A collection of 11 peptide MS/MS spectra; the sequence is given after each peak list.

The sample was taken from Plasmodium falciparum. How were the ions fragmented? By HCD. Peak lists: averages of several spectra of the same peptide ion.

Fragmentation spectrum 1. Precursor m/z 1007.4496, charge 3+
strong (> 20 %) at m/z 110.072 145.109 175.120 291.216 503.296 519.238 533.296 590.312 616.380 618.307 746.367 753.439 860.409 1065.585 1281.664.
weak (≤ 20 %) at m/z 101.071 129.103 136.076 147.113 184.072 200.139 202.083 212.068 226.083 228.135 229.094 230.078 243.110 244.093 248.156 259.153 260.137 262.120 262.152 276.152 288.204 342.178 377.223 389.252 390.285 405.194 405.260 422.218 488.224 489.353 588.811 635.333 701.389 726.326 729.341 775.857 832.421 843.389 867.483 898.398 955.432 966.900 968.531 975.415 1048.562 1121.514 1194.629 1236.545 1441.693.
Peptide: [+144.1021]-MENVQNFNDDNNC[+57.0215]SEPTNHINTIR
Estimated probability: 99%
Runners-up: none in contention
Elemental formula: C119[13C]3H190N39[15N]O46S2 | Explained intensity: 77%
Peak annotations:
- 101.07: imm Q
- 110.07: imm H
- 145.11: whole tag
- 175.12: y1
- 200.14: int. VQ-28
- 202.08: int. ND-28
- 226.08: int. EN-18
- 228.14: int. VQ
- 229.09: int. NN
- 230.08: int. ND
- 243.11: int. QN
- 244.09: int. EN
- 248.16: a1
- 262.12: int. NF
- 276.15: b1
- 288.20: y2
- 342.18: int. NVQ
- 377.22: y6^2+
- 389.25: y3
- 405.19: b2
- 503.30: y4
- 519.24: b3
- 533.30: y9^2+
- 588.81: y10-18^2+
- 590.31: a4
- 616.38: y5
- 618.31: b4
- 729.34: b5-17
- 746.37: b5
- 753.44: y6
- 832.42: a6
- 843.39: b6-17
- 860.41: b6
- 867.48: y7
- 968.53: y8
- 1048.56: y9-17
- 1065.59: y9
- 1121.51: b8
- 1194.63: y10
- 1236.55: b9
- 1281.66: y11
- 1441.69: y12

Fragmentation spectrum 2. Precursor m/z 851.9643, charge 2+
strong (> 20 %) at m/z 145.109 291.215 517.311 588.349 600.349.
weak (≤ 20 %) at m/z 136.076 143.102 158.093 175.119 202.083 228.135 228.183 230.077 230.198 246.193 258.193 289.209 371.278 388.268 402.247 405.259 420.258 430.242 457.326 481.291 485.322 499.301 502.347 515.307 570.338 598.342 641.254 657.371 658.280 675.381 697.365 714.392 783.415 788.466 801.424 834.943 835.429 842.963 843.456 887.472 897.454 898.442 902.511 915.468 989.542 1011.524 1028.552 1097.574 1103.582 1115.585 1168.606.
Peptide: [+144.1021]-IINDNSNLSAPEK[+144.1021]
Estimated probability: 99%
Runners-up: none in contention
Elemental formula: C67[13C]6H123N19[15N]2O25 | Explained intensity: 88%
Peak annotations:
- 145.11: whole tag
- 202.08: int. NS
- 228.14: int. IN
- 230.08: int. ND
- 230.20: a1
- 258.19: b1
- 291.22: y1
- 371.28: b2
- 402.25: y2-18
- 420.26: y2
- 457.33: a3
- 485.32: b3
- 499.30: y3-18
- 517.31: y3
- 570.34: y4-18
- 588.35: y4
- 600.35: b4
- 657.37: y5-18
- 675.38: y5
- 697.37: b5-17
- 714.39: b5
- 783.42: b6-18
- 788.47: y6
- 801.42: b6
- 842.96: precursor-18^2+
- 843.46: precursor-17^2+
- 887.47: a7
- 897.45: b7-18
- 898.44: b7-17
- 902.51: y7
- 915.47: b7
- 989.54: y8
- 1011.52: b8-17
- 1028.55: b8
- 1097.57: b9-18
- 1103.58: y9
- 1115.59: b9
- 1168.61: b10-18

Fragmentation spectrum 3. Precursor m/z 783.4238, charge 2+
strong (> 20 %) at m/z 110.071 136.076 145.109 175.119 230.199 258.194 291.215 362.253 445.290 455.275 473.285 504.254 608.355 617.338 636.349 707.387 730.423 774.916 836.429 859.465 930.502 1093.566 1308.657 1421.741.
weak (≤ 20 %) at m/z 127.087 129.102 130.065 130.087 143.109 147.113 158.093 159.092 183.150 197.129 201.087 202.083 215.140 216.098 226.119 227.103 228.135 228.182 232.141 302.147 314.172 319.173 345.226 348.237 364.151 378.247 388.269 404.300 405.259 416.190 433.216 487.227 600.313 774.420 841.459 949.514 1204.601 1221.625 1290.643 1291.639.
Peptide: [+144.1021]-ISQYAELLANSGR
Estimated probability: 99%
Runners-up: none in contention
Elemental formula: C65[13C]3H112N19[15N]O22 | Explained intensity: 80%
Peak annotations:
- 136.08: imm Y
- 145.11: whole tag
- 158.09: y1-17
- 175.12: y1
- 201.09: int. AE
- 202.08: int. NS
- 216.10: int. SQ
- 230.20: a1
- 232.14: y2
- 258.19: b1
- 302.15: y3-17
- 314.17: int. AEL
- 319.17: y3
- 345.23: b2
- 364.15: int. YAE
- 416.19: y4-17
- 433.22: y4
- 445.29: a3
- 455.28: b3-18
- 473.29: b3
- 487.23: y5-17
- 504.25: y5
- 600.31: y6-17
- 608.36: a4
- 617.34: y6
- 636.35: b4
- 707.39: b5
- 730.42: y7
- 774.42: precursor-18^2+
- 774.92: precursor-17^2+
- 836.43: b6
- 841.46: y8-18
- 859.47: y8
- 930.50: y9
- 949.51: b7
- 1093.57: y10
- 1204.60: y11-17
- 1221.63: y11
- 1290.64: y12-18
- 1291.64: y12-17
- 1308.66: y12

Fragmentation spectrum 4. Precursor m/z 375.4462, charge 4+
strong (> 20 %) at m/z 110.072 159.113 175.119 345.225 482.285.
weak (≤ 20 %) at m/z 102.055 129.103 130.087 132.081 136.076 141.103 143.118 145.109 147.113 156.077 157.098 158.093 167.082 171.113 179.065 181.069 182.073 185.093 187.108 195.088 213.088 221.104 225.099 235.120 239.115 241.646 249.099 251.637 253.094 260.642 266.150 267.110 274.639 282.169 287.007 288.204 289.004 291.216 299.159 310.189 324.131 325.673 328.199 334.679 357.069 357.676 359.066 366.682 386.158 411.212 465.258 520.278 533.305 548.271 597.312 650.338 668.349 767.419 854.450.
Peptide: [+144.1021]-HEHPSVADHGLR
Estimated probability: 99%
Runners-up: none in contention
Elemental formula: C61[13C]3H99N22[15N]O19 | Explained intensity: 76%
Peak annotations:
- 102.06: imm E
- 110.07: imm H
- 143.12: int. VA-28
- 145.11: whole tag
- 157.10: int. PS-28
- 158.09: y1-17
- 159.11: int. SV-28
- 167.08: int. PS-18
- 171.11: int. VA
- 175.12: y1
- 185.09: int. PS
- 187.11: int. SV
- 195.09: int. HG
- 225.10: int. DH-28
- 235.12: int. HP
- 239.12: int. EH-28
- 241.65: y4^2+
- 249.10: int. EH-18
- 253.09: int. DH
- 267.11: int. EH
- 274.64: b3^2+
- 282.17: b1
- 288.20: y2
- 299.16: y5^2+
- 324.13: int. ADH
- 325.67: y6-18^2+
- 328.20: y3-17
- 334.68: y6^2+
- 345.23: y3
- 357.68: b5-18^2+
- 366.68: b5^2+
- 411.21: b2
- 465.26: y4-17
- 482.29: y4
- 520.28: a3
- 548.27: b3
- 597.31: y5
- 650.34: y6-18
- 668.35: y6
- 767.42: y7
- 854.45: y8

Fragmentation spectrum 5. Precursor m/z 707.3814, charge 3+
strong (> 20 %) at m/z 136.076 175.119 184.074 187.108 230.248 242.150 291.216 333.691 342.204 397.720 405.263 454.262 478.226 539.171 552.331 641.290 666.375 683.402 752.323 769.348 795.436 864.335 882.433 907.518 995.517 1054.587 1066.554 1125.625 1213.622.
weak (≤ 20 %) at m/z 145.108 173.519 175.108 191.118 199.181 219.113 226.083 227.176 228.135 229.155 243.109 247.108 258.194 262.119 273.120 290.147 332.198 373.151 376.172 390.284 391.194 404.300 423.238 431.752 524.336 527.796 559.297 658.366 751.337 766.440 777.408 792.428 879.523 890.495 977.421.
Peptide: [+144.1021]-LFFNQIFALLQYSTDR
Estimated probability: 99%
Runners-up: none in contention
Elemental formula: C98[13C]3H150N23[15N]O26 | Explained intensity: 63%
Peak annotations:
- 136.08: imm Y
- 145.11: whole tag
- 175.12: y1
- 191.12: int. FA-28
- 199.18: int. LL-28
- 219.11: int. FA
- 227.18: int. LL
- 242.15: int. QI
- 243.11: int. NQ
- 258.19: b1
- 262.12: int. FN
- 273.12: y2-17
- 290.15: y2
- 332.20: int. IFA
- 376.17: y6-18^2+
- 391.19: y3
- 405.26: b2
- 478.23: y4
- 524.34: a3
- 552.33: b3
- 641.29: y5
- 666.38: b4
- 751.34: y6-18
- 752.32: y6-17
- 769.35: y6
- 777.41: b5-17
- 879.52: a6
- 882.43: y7
- 890.50: b6-17
- 907.52: b6
- 995.52: y8
- 1054.59: b7
- 1066.55: y9
- 1125.63: b8
- 1213.62: y10

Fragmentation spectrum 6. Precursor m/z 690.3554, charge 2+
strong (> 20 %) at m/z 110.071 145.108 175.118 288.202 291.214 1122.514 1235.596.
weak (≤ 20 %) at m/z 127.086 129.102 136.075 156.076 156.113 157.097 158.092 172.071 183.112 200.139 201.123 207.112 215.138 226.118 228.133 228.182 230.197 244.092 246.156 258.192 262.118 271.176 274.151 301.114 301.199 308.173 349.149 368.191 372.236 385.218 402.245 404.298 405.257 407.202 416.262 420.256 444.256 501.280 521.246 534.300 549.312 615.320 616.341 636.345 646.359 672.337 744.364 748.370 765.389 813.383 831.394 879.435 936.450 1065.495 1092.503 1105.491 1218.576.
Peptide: [+144.1021]-IGEGNESFNIR
Estimated probability: 99%
Runners-up: none in contention
Elemental formula: C56[13C]3H94N17[15N]O20 | Explained intensity: 65%
Peak annotations:
- 145.11: whole tag
- 158.09: y1-17
- 172.07: int. GN
- 175.12: y1
- 200.14: int. NI-28
- 228.13: int. NI
- 230.20: a1
- 244.09: int. NE
- 258.19: b1
- 262.12: int. FN
- 271.18: y2-17
- 288.20: y2
- 301.11: int. EGN
- 349.15: int. SFN
- 385.22: y3-17
- 402.25: y3
- 416.26: a3
- 444.26: b3
- 501.28: b4
- 549.31: y4
- 615.32: b5
- 636.35: y5
- 744.36: b6
- 765.39: y6
- 813.38: b7-18
- 831.39: b7
- 879.44: y7
- 936.45: y8
- 1065.50: y9
- 1092.50: b9
- 1105.49: y10-17
- 1122.51: y10

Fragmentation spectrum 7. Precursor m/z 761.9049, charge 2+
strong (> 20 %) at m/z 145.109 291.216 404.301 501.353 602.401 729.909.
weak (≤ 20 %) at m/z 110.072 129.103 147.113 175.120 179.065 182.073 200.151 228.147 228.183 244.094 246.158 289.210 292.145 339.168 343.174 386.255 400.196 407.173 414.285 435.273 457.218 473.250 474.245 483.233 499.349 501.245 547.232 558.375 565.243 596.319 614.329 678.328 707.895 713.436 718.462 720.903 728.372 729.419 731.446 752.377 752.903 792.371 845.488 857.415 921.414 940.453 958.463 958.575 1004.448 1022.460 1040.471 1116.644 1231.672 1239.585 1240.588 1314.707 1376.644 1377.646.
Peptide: [+144.1021]-M[+15.9949]DGTLNETPIK[+144.1021]
Estimated probability: 99%
Runners-up: none in contention
Elemental formula: C59[13C]6H111N15[15N]2O22S | Explained intensity: 72%
Peak annotations:
- 145.11: whole tag
- 244.09: int. NE
- 291.22: y1
- 292.15: b1
- 343.17: b2-64
- 400.20: b3-64
- 404.30: y2
- 407.17: b2
- 501.25: b4-64
- 501.35: y3
- 547.23: b4-18
- 565.24: b4
- 602.40: y4
- 614.33: b5-64
- 678.33: b5
- 713.44: y5-18
- 728.37: b6-64
- 729.91: precursor-64^2+
- 731.45: y5
- 752.90: precursor-18^2+
- 792.37: b6
- 845.49: y6
- 857.42: b7-64
- 921.41: b7
- 958.46: b8-64
- 958.58: y7
- 1004.45: b8-18
- 1022.46: b8
- 1116.64: y9
- 1231.67: y10

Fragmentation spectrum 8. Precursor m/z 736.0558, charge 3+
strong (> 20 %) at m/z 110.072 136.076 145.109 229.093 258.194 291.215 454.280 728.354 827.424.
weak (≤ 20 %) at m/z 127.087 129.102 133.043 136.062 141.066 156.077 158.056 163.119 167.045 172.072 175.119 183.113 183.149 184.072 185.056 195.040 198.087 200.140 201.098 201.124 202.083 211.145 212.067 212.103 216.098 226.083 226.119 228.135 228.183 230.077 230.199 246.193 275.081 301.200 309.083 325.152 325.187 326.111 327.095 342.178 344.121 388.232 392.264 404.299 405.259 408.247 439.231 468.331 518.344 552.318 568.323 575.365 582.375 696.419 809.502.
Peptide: [+144.1021]-IPINNLNDNNIVC[+57.0215]NYK[+144.1021]
Estimated probability: 99%
Runners-up: none in contention
Elemental formula: C90[13C]6H156N26[15N]2O29S | Explained intensity: 49%
Peak annotations:
- 133.04: imm C(cam)
- 136.08: imm Y
- 145.11: whole tag
- 230.20: a1
- 258.19: b1
- 291.22: y1
- 325.19: int. PIN
- 342.18: int. INN
- 344.12: int. NDN
- 439.23: int. PINN
- 454.28: y2
- 468.33: b3
- 552.32: int. PINNL
- 568.32: y3
- 582.38: b4
- 696.42: b5
- 728.35: y4
- 809.50: b6
- 827.42: y5

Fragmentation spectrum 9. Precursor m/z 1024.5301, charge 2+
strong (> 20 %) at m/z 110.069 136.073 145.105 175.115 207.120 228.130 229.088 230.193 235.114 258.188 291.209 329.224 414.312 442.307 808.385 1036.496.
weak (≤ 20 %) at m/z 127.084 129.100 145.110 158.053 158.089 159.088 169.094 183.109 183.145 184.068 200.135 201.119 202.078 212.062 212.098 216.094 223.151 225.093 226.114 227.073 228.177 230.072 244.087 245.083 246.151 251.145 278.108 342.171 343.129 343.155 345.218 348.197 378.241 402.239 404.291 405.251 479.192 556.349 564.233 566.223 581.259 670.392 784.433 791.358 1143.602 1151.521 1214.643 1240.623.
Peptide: [+144.1021]-LAINNNIDIDNINYER
Estimated probability: 99%
Runners-up: none in contention
Elemental formula: C85[13C]3H142N25[15N]O30 | Explained intensity: 44%
Peak annotations:
- 136.07: imm Y
- 145.11: whole tag
- 158.09: y1-17
- 175.12: y1
- 230.19: a1
- 258.19: b1
- 329.22: b2
- 342.17: int. INN
- 343.13: int. NNN
- 343.16: int. NID
- 414.31: a3
- 442.31: b3
- 556.35: b4
- 564.23: y4-17
- 581.26: y4
- 670.39: b5
- 784.43: b6
- 791.36: y6-17
- 808.39: y6
- 1036.50: y8
- 1151.52: y9
- 1240.62: b10

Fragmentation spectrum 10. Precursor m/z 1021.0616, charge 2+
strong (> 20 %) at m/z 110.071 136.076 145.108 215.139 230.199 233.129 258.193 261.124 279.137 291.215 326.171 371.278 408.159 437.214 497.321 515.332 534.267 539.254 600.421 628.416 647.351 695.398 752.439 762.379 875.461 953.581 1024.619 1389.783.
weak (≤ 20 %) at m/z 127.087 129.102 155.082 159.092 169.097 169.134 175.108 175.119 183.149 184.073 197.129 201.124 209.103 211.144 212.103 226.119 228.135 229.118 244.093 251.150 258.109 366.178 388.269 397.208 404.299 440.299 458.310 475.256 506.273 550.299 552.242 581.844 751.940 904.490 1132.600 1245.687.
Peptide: [+144.1021]-IISGLPIDAHIDLPYM[+15.9949]I
Estimated probability: 99%
Runners-up: none in contention
Elemental formula: C92[13C]3H153N20[15N]O26S | Explained intensity: 71%
Peak annotations:
- 110.07: imm H
- 136.08: imm Y
- 145.11: whole tag
- 183.15: int. LP-28
- 201.12: int. IS
- 209.10: int. AH
- 211.14: int. LP
- 215.14: y2-64
- 229.12: int. ID
- 230.20: a1
- 251.15: int. HI
- 258.19: b1
- 261.12: y2-18
- 279.14: y2
- 326.17: int. PID
- 366.18: int. HID
- 371.28: b2
- 397.21: int. PIDA
- 408.16: int. PYM[+15.9949]
- 437.21: int. IDAH
- 440.30: b3-18
- 458.31: b3
- 475.26: y4-64
- 497.32: b4-18
- 515.33: b4
- 534.27: int. PIDAH
- 539.25: y4
- 600.42: a5
- 628.42: b5
- 647.35: int. PIDAHI
- 695.40: b12^2+
- 751.94: b13^2+
- 752.44: b13^2+ iso1
- 953.58: b8
- 1024.62: b9
- 1389.78: b12

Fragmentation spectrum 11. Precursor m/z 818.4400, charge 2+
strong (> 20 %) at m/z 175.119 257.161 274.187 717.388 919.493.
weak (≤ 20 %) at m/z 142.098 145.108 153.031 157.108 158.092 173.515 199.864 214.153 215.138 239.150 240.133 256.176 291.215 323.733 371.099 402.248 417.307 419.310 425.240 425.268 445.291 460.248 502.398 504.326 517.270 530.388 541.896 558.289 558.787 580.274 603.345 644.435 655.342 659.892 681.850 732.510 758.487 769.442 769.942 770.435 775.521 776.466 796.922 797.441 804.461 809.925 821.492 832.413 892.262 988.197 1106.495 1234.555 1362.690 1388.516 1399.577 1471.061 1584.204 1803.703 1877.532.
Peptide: [+144.1021]-K[+144.1021]INC[+57.0215]DNTLDVR
Estimated probability: 99%
Runners-up: none in contention
Elemental formula: C62[13C]6H118N20[15N]2O22S | Explained intensity: 63%
Peak annotations:
- 145.11: whole tag
- 157.11: y1-18
- 158.09: y1-17
- 175.12: y1
- 215.14: int. TL
- 256.18: y2-18
- 257.16: y2-17
- 274.19: y2
- 417.31: b1
- 460.25: b5^2+
- 502.40: a2
- 517.27: b6^2+
- 530.39: b2
- 558.79: b7-18^2+
- 603.35: y5
- 644.44: b3
- 681.85: b9^2+
- 717.39: y6
- 776.47: a4
- 804.46: b4
- 809.93: precursor-17^2+
- 832.41: y7
- 919.49: b5
- 1106.50: y9
- 1362.69: b9